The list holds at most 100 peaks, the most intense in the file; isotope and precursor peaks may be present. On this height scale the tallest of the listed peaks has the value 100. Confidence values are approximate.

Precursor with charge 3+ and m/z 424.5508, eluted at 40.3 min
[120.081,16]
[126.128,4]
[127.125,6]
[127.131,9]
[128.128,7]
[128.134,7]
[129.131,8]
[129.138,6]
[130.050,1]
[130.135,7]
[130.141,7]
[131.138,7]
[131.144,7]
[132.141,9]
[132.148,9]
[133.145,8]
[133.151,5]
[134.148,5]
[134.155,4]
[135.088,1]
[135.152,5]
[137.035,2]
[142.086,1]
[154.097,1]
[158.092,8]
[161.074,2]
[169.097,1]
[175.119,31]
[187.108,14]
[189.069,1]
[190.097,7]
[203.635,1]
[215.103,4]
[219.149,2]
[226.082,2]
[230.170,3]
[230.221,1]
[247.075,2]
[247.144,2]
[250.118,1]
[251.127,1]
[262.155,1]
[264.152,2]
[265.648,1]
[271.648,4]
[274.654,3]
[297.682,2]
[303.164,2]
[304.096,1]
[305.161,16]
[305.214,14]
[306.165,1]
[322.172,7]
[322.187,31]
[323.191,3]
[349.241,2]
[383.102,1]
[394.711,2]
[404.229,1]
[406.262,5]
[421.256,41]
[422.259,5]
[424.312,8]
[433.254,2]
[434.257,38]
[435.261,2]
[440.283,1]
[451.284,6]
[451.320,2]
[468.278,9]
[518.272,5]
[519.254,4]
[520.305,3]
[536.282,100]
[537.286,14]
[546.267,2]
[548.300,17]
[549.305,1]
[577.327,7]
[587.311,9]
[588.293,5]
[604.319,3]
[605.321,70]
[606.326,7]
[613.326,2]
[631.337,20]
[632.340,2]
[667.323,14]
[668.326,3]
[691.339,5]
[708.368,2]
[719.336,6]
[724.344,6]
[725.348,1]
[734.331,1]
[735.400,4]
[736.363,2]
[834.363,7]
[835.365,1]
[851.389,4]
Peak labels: 536.282 y(4); 605.321 b(3); 421.256 y(3); 434.257 b(1); 175.119 y(1); 322.187 y(2); 548.300 b(2); 305.161 y(2)-NH3; 120.081 immonium F; 537.286 y(4) 13C; 305.214 cleaved tag; 187.108 internal-DV-CO; 667.323 y(5); 132.141 reporter ion; 127.131 reporter ion; 587.311 b(3)-H2O; 132.148 reporter ion; 133.145 reporter ion; 129.131 reporter ion; 158.092 y(1)-NH3; 606.326 b(3) 13C; 128.134 reporter ion; 131.138 reporter ion; 130.141 reporter ion; 130.135 reporter ion; 128.128 reporter ion; 834.363 b(5)-NH3; 131.144 reporter ion; 577.327 a(3); 724.344 y(6); 127.125 reporter ion; 129.138 reporter ion; 719.336 b(4)-NH3; 588.293 b(3)-NH3; 135.152 reporter ion; 518.272 y(4)-H2O; 133.151 reporter ion; 406.262 a(1); 422.259 y(3) 13C; 134.148 reporter ion; 851.389 b(5); 215.103 internal-DV; 134.155 reporter ion; 126.128 reporter ion; 519.254 y(4)-NH3; 520.305 a(2); 668.326 y(5) 13C; 323.191 y(2) 13C; 161.074 internal-GM-CO; 219.149 internal-VF-CO; 247.075 internal-MD; 435.261 b(1) 13C; 736.363 b(4); 247.144 internal-VF; 708.368 a(4); 549.305 b(2) 13C; 404.229 y(3)-NH3; 725.348 y(6) 13C; 835.365 b(5)-NH3 13C; 306.165 y(2)-NH3 13C; 304.096 internal-GMD; 189.069 internal-GM
Assignment: [+304.2071]-ENGMDVFR
Confidence: 99%
PTMs: a TMTpro tag on the N-terminus
Elemental formula: C48[13C]7H87N13[15N]2O17S
Theoretical neutral mass: 1270.6301 Da
Intensity explained: 84%
Backbone bonds with an ion: 7 of 7
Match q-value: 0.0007
Neutral mass: 1270.631 Da
Residues the ladder does not order: none

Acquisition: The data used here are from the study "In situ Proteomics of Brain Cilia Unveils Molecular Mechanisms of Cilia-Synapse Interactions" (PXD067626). Derived from Mus musculus. Conditions of this sample: extract: streptavidin-enriched biotinylated proteins; fraction: fraction 4. The proteins underwent trypsin digestion. Fragment ions were generated by HCD.